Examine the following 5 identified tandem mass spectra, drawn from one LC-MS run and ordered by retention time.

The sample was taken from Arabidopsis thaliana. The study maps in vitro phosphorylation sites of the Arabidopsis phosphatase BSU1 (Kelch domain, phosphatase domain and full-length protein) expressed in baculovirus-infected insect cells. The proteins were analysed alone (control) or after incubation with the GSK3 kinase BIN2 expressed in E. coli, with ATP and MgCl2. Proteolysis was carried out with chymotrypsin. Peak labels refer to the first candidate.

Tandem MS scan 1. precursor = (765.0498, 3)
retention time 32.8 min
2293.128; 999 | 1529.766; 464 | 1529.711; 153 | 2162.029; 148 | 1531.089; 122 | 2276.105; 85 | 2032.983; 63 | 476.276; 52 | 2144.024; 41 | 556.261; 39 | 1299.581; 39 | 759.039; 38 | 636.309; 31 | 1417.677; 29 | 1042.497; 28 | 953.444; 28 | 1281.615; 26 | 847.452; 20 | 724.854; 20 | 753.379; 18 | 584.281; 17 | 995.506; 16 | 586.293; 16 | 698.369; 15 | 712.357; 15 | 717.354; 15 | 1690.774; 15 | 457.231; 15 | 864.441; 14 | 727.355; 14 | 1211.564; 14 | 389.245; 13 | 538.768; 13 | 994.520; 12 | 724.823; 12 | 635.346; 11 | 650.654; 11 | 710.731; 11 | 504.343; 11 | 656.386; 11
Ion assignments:
y3 +KEL: 389.245
y4 +S: 476.276
y7 +NEK: 847.452
y8 +F: 994.520
b8^2+: 457.231
b9 +E: 1042.497
b17: 2032.983
b18 +E: 2162.029
y12-H2O^2+: 717.354
b11-H2O: 1281.615
b18-H2O: 2144.024
prec-H2O^3+: 759.039
prec: 2293.128
Top candidate: AEQNRKDAEAWFNEKSKEL
How sure: 90%

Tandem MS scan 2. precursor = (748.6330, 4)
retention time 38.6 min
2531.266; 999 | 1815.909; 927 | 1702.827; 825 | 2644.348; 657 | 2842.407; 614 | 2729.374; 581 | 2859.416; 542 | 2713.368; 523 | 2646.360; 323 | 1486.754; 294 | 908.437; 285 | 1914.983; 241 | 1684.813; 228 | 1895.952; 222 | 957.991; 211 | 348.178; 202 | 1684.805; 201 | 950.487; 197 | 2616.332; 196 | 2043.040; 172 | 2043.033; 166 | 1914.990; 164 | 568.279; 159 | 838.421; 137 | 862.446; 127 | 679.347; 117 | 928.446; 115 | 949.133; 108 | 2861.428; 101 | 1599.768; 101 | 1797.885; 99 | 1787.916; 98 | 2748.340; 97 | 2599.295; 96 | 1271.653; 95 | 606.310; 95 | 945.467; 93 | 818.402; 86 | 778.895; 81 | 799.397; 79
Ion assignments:
y3 +SEL: 348.178
y8: 862.446
b11: 1271.653
b13 +TN: 1486.754
b15 +SE: 1702.827
b15^3+: 568.279
b16 +L: 1815.909
b17 +V: 1914.983
b17^2+: 957.991
b18 +Q: 2043.033
b23: 2531.266
b24 +I: 2644.348
b15-H2O: 1684.813
b16-H2O: 1797.885
b25-H2O: 2713.368
b26-H2O: 2842.407
a16: 1787.916
Top candidate: TKTEELNREVATNSELVQSGKSEISEL
How sure: 90%

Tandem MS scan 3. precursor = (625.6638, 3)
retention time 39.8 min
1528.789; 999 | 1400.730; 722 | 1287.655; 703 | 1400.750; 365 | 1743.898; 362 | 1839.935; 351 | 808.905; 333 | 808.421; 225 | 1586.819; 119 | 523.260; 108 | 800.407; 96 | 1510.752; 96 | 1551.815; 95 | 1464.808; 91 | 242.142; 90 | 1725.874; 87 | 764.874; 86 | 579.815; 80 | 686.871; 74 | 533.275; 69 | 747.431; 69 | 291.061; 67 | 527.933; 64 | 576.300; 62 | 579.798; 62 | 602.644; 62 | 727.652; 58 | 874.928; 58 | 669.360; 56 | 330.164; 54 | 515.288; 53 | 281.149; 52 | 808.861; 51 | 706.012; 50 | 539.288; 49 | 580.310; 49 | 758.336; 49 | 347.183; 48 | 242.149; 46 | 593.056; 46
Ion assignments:
b4^2+: 281.149
b8^2+: 523.260
b9^2+ +I: 579.798
b10 +E: 1287.655
b11 +L: 1400.730
b12 +Q: 1528.789
b13^2+ +S: 808.421
b14 +Q: 1743.898
y2-H2O: 242.149
y3-NH3: 330.164
b12-H2O: 1510.752
b13-CH4SO: 1551.815
b14-H2O: 1725.874
Top candidate: RRTM(ox)QNLEIELQSQL
How sure: 90%

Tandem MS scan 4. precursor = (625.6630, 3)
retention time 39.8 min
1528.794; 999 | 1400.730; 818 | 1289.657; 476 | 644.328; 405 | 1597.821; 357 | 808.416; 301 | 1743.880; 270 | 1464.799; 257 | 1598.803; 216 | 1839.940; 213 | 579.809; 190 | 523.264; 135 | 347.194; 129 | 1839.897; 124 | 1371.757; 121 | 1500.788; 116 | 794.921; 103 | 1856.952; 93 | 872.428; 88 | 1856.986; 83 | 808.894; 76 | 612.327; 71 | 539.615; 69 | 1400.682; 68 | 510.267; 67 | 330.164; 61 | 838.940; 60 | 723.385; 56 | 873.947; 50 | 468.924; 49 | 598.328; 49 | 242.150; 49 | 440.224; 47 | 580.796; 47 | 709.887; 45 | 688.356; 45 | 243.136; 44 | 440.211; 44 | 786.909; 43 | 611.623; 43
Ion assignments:
y3 +SQL: 347.194
b8^2+: 523.264
b9^2+ +I: 579.809
b10^2+ +E: 644.328
b11 +L: 1400.730
b12 +Q: 1528.794
b13^2+ +S: 808.416
b14 +Q: 1743.880
y2-H2O: 242.150
y2-NH3: 243.136
y3-NH3: 330.164
b12-CH4SO: 1464.799
b13-H2O: 1597.821
b13-NH3: 1598.803
a12: 1500.788
Top candidate: RRTM(ox)QNLEIELQSQL
How sure: 98%

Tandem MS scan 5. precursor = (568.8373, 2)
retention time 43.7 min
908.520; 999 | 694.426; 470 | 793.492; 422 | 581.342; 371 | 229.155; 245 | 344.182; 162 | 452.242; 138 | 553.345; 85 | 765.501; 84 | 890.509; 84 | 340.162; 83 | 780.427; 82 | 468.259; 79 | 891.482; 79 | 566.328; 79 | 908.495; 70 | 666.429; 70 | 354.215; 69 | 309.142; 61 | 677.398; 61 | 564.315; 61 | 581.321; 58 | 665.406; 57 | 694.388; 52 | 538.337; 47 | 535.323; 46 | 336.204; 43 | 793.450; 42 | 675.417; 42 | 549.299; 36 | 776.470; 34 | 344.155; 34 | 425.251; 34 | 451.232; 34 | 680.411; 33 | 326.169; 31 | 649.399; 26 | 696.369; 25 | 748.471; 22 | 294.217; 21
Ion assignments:
y2 +PL: 229.155
y3 +D: 344.182
b3 +KPQ: 354.215
b4 +N: 468.259
b5 +L: 581.342
b6 +L: 694.426
b7 +V: 793.492
b8 +D: 908.520
y3-H2O: 326.169
b3-H2O: 336.204
b4-NH3: 451.232
b5-NH3: 564.315
b6-NH3: 677.398
b7-NH3: 776.470
b8-H2O: 890.509
a5: 553.345
a6: 666.429
a7: 765.501
int PQN: 340.162
int PQNLL: 566.328
Top candidate: KPQNLLVDPL
How sure: 99%